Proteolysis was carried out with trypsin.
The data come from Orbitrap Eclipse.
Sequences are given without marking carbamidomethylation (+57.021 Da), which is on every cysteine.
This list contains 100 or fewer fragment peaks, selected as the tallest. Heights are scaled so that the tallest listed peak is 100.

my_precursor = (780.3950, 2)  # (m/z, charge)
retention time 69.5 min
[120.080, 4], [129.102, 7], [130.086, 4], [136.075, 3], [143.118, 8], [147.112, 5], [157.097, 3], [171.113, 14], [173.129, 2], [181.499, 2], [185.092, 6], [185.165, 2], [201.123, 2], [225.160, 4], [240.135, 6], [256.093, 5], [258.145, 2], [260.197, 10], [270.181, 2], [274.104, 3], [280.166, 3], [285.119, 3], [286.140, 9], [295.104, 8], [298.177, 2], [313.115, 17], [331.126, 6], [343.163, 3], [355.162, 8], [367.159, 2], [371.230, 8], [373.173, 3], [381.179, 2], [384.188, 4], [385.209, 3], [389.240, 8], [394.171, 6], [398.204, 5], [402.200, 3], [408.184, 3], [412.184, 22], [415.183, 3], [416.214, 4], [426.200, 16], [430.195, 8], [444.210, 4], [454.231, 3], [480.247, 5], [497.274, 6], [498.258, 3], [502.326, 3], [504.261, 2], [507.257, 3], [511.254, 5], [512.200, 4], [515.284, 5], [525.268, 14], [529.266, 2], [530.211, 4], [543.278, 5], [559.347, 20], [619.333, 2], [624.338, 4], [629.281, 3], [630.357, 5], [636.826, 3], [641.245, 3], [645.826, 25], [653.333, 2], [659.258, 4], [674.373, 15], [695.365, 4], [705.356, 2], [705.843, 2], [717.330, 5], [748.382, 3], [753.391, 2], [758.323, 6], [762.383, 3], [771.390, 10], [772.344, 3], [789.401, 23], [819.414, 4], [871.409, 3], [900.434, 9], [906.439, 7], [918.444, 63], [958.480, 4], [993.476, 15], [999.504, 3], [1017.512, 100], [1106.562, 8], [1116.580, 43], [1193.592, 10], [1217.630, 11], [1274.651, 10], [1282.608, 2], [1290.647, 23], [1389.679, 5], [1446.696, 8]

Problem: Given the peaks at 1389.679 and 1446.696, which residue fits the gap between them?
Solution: The step is 57.017; glycine (G) has residue mass 57.021 and matches it.

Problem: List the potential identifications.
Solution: IGN(deam)GTVVEDDGLELK
Confidence in the match: secure

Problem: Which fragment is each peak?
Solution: 147.112 [y1], 260.197 [y2], 389.240 [y3], 502.326 [y4], 559.347 [y5], 674.373 [y6], 789.401 [y7], 918.444 [y8], 1017.512 [y9], 1116.580 [y10], 1217.630 [y11], 1274.651 [y12], 1389.679 [y13], 1446.696 [y14], 171.113 [b2], 286.140 [b3], 343.163 [b4], 444.210 [b5], 543.278 [b6], 771.390 [b8], 129.102 [y1-H2O], 130.086 [y1-NH3], 371.230 [y3-H2O], 900.434 [y8-H2O], 999.504 [y9-H2O], 426.200 [b5-H2O], 525.268 [b6-H2O], 624.338 [b7-H2O], 143.118 [a2], 258.145 [a3], 416.214 [a5], 515.284 [a6], 173.129 [internal-TV-CO], 201.123 [internal-TV], 256.093 [internal-N(deam)GT-H2O], 274.104 [internal-N(deam)GT], 331.126 [internal-GN(deam)GT], 373.173 [internal-N(deam)GTV], 415.183 [internal-DGLE]